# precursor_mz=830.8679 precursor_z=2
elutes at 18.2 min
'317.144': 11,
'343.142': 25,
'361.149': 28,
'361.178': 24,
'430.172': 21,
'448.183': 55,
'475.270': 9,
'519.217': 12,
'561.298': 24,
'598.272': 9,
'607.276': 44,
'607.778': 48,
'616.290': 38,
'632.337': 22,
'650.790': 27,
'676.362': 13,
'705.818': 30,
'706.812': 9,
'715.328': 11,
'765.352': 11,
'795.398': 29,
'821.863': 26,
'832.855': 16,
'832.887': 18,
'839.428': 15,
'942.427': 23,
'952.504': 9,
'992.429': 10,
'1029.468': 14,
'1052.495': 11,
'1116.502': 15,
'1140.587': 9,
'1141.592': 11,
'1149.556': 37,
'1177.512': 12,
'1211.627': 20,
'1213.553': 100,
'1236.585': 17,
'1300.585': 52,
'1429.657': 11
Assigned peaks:
m/z 361.178: y3
m/z 561.298: y5
m/z 632.337: y6
m/z 795.398: y7
m/z 942.427: y8
m/z 1029.468: y9
m/z 1116.502: y10
m/z 1213.553: y11
m/z 607.276: y11²⁺
m/z 1300.585: y12
m/z 650.790: y12²⁺
m/z 765.352: y14²⁺
m/z 361.149: b3
m/z 448.183: b4
m/z 1052.495: y10-CH4SO
m/z 1149.556: y11-CH4SO
m/z 598.272: y11-H2O²⁺
m/z 1236.585: y12-CH4SO
m/z 705.818: y13-H2O²⁺
m/z 343.142: b3-H2O
m/z 430.172: b4-H2O
m/z 821.863: precursor-H2O²⁺
m/z 317.144: internal TQS
m/z 607.778: y11²⁺ 13C
Proposed peptide: MTQSPSSM[Oxidation]YASLGER (0.99)
Modified residues: oxidation on M8; Elemental formula: C67H109N19O26S2; Calculated mass: 1659.7233 Da; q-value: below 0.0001; Observed mass: 1659.721 Da
Apparently also in the isolation window: M[Oxidation]ATQASTLYSNNITK (2+, m/z 829.91): y6 676.362, y7 839.428, y8 952.504, y10 1140.587, y11 1211.627

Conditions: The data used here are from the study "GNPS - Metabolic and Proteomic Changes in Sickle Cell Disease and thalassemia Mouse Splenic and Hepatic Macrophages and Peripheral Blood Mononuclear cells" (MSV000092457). The sample originates from Mus musculus. The study asks how macrophage metabolism and proteome are reprogrammed in two mouse models of beta-globin disorders: Berkeley sickle cell mice (Berk-ss) and beta-thalassemia mice (Hbbth3/+). Both are compared with background C57BL6/J mice. Spleen macrophages, liver macrophages and peripheral blood mononuclear cells were profiled by metabolomics and proteomics. Conditions of this sample: material: spleen macrophages; health: beta-thalassemia; genotype: Hbbth3/+ (heterozygous beta1/beta2 globin deletion). Proteolysis: trypsin. The data come from timsTOF Pro 2.